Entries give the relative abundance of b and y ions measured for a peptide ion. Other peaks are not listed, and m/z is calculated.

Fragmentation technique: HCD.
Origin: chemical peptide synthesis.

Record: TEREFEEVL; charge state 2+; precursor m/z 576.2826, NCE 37
132.102 20 y(1)
231.098 3 b(2)
231.170 8 y(2)
332.158 1 b(5)²⁺
387.199 6 b(3)
396.680 3 b(6)²⁺
516.241 7 b(4)
636.324 1 y(5)
663.310 15 b(5)
765.367 4 y(6)
792.352 47 b(6)
921.395 100 b(7)
1020.463 5 b(8)

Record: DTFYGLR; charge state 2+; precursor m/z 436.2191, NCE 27
175.119 8 y(1)
217.082 24 b(2)
288.203 3 y(2)
328.182 7 y(5)²⁺
345.224 54 y(3)
364.150 3 b(3)
508.288 100 y(4)
655.356 100 y(5)

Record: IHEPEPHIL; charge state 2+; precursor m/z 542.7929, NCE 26
132.102 7 y(1)
245.186 10 y(2)
251.150 75 b(2)
380.193 80 b(3)
420.704 100 b(7)²⁺
477.246 53 b(4)
479.298 41 y(4)
486.251 63 y(8)²⁺
606.288 17 b(5)
703.341 7 b(6)
705.393 81 y(6)
834.436 44 y(7)
840.400 18 b(7)

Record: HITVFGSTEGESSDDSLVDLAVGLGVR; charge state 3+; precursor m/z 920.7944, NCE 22
175.119 17 y(1)
251.150 3 b(2)
274.187 14 y(2)
331.209 52 y(3)
444.293 23 y(4)
451.266 12 b(4)
501.314 100 y(5)
579.775 4 b(11)²⁺
598.335 12 b(5)
600.383 62 y(6)
623.291 4 b(12)²⁺
671.420 62 y(7)
742.388 11 b(7)
781.834 4 b(15)²⁺
784.504 19 y(8)
801.920 4 y(16)²⁺
825.350 49 b(16)²⁺
843.436 6 b(8)
881.892 38 b(17)²⁺
899.531 98 y(9)
931.426 47 b(18)²⁺
972.479 27 b(9)
988.940 44 b(19)²⁺
998.599 75 y(10)
1029.500 6 b(10)
1045.482 52 b(20)²⁺
1081.000 93 b(21)²⁺
1082.024 5 y(22)²⁺
1111.683 12 y(11)
1130.534 38 b(22)²⁺
1158.543 33 b(11)
1159.045 39 b(23)²⁺
1198.715 5 y(12)
1215.587 14 b(24)²⁺
1244.098 16 b(25)²⁺
1245.575 10 b(12)
1313.742 5 y(13)
1428.769 4 y(14)
1447.634 5 b(14)
1602.833 5 y(16)
1762.777 6 b(17)

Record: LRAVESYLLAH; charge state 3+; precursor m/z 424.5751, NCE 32
156.077 100 y(1)
227.114 46 y(2)
270.192 8 b(2)
340.198 27 y(3)
341.230 8 b(3)
440.298 24 b(4)
453.282 26 y(4)
569.341 23 b(5)
616.345 3 y(5)
656.373 32 b(6)
703.377 3 y(6)
819.436 10 b(7)

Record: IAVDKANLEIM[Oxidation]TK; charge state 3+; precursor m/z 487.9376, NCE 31
147.113 23 y(1)
185.128 49 b(2)
248.160 14 y(2)
284.197 1 b(3)
395.196 16 y(3)
508.280 19 y(4)
532.294 39 y(9)²⁺
589.808 45 y(10)²⁺
637.323 25 y(5)
639.342 92 y(11)²⁺
674.861 100 y(12)²⁺
712.399 6 b(7)
750.407 10 y(6)
864.450 25 y(7)
935.487 30 y(8)
1063.582 4 y(9)
1178.609 4 y(10)

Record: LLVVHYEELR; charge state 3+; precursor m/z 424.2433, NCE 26
175.119 4 y(1)
227.175 11 b(2)
288.203 14 y(2)
417.246 4 y(3)
423.709 100 y(6)²⁺
473.243 28 y(7)²⁺
522.777 46 y(8)²⁺
546.288 13 y(4)
579.319 35 y(9)²⁺
709.352 39 y(5)
846.410 24 y(6)
945.479 8 y(7)

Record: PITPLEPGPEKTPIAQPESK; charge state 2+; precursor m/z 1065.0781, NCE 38
147.113 3 y(1)
211.144 95 b(2)
234.145 50 y(2)
312.192 80 b(3)
363.187 6 y(3)
409.245 7 b(4)
460.240 100 y(4)
522.329 12 b(5)
588.299 2 y(5)
651.371 12 b(6)
659.336 15 y(6)
691.370 6 y(13)²⁺
739.896 24 y(14)²⁺
772.420 2 y(7)
804.417 2 y(15)²⁺
869.473 50 y(8)
909.486 8 y(17)²⁺
970.520 11 y(9)
1098.615 7 y(10)
1159.636 2 b(11)
1260.683 1 b(12)
1324.711 6 y(12)
1381.732 2 y(13)
1478.785 34 y(14)

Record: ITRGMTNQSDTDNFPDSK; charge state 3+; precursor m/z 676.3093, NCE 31
147.113 8 y(1)
215.139 4 b(2)
234.145 40 y(2)
349.172 8 y(3)
371.240 6 b(3)
387.700 15 b(7)²⁺
446.225 100 y(4)
451.729 16 b(8)²⁺
495.245 8 b(9)²⁺
552.759 2 b(10)²⁺
559.302 18 b(5)
593.293 20 y(5)
603.283 2 b(11)²⁺
660.350 22 b(6)
707.336 23 y(6)
774.393 43 b(7)
791.352 5 b(14)²⁺
822.363 22 y(7)
902.451 18 b(8)
923.411 30 y(8)
957.418 2 y(17)²⁺
989.483 4 b(9)
1038.438 27 y(9)
1104.510 7 b(10)
1125.469 26 y(10)

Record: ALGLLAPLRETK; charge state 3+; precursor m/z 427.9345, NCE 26
147.113 3 y(1)
185.128 32 b(2)
242.150 13 b(3)
248.160 12 y(2)
355.234 9 b(4)
372.224 25 y(6)²⁺
407.743 21 y(7)²⁺
464.285 29 y(8)²⁺
520.827 8 y(9)²⁺
549.338 100 y(10)²⁺
605.880 5 y(11)²⁺
743.441 28 y(6)
814.478 11 y(7)
927.562 4 y(8)